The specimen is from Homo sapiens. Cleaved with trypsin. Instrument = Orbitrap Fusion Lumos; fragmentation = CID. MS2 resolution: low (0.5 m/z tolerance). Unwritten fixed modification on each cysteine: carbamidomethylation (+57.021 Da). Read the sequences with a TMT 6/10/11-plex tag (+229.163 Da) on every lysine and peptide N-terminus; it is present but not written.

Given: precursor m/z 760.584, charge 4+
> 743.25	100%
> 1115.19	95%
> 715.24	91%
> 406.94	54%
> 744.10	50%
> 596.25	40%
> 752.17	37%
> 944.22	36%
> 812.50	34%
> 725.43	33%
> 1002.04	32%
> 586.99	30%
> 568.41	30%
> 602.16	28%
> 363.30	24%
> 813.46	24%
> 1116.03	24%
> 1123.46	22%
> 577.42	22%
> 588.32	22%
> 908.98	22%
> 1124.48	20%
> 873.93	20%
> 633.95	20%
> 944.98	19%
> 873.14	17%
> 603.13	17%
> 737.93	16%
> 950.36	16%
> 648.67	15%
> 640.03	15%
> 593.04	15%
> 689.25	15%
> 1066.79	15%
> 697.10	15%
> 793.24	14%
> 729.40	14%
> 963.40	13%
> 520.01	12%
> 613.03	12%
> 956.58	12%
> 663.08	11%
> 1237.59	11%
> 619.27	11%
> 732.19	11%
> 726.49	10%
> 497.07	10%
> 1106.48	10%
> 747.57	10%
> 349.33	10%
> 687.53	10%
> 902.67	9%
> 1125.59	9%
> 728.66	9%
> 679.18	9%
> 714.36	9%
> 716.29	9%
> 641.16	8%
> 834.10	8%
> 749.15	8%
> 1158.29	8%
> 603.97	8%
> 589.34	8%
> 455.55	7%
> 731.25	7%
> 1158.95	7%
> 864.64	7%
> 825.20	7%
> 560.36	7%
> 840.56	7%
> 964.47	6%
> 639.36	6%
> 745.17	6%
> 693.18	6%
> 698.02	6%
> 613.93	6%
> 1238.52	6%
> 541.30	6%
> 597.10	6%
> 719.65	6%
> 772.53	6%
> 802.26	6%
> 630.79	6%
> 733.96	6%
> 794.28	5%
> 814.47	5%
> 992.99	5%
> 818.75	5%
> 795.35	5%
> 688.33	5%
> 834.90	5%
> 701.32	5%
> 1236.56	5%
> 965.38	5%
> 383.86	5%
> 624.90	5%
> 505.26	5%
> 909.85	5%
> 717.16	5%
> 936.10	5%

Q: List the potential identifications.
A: QTEHSPEDAACGPGHICSEQNTNDR (very high)

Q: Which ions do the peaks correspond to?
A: y4 505.26, y5 619.27, y8 963.40, y9 1123.46, y10 1236.56, y15^2+ 873.14, y17^2+ 944.22, y21^2+ 1158.29, b3 588.32, b4 725.43, b4^2+ 363.30, b5 812.50, b5^2+ 406.94, b7^2+ 520.01, b8^2+ 577.42, b9^2+ 613.03, b14^2+ 834.10, b15^2+ 902.67, y9-NH3 1106.48, a3 560.36, b3 isotope 589.34, b4 isotope 726.49, y8 isotope 964.47

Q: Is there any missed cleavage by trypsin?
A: Missed cleavages: none.

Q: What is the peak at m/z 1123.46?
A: The peak at m/z 1123.46 is the ion y9, which here means the last 9 residues (CSEQNTNDR), charge 1+.

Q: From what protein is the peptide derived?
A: E3 ubiquitin-protein ligase Praja-2 (PJA2, O43164), residues 278 to 302.